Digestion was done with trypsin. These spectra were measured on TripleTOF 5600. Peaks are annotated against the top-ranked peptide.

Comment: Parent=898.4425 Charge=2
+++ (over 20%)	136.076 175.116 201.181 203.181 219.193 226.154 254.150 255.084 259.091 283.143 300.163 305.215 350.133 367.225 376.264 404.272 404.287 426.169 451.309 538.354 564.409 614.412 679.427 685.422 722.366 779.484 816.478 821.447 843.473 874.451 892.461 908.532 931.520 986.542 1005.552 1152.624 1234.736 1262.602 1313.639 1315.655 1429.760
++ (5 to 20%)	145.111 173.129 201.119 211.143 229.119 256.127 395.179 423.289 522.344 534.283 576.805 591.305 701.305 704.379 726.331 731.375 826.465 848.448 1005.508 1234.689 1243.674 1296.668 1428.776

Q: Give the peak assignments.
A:
| m/z | ion |
|---|---|
| 136.076 | Y immonium |
| 305.215 | whole tag |
| 534.283 | b2 |
| 591.305 | b3 |
| 704.379 | b4 |
| 874.451 | b6-H2O |
| 892.461 | b6 |
| 1005.508 | y8 |
| 1005.552 | b7 |
| 1152.624 | b8 |

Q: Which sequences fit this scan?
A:
1) [+304.2054]-NDGLSTIFYDALY - 99%

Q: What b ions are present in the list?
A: b2, b3, b4, b6, b7 and b8.

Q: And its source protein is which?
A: Dipeptidylpeptidase IV N-terminal domain-containing protein (Ahy_A08g038268, A0A445BT13), residues 104 to 116.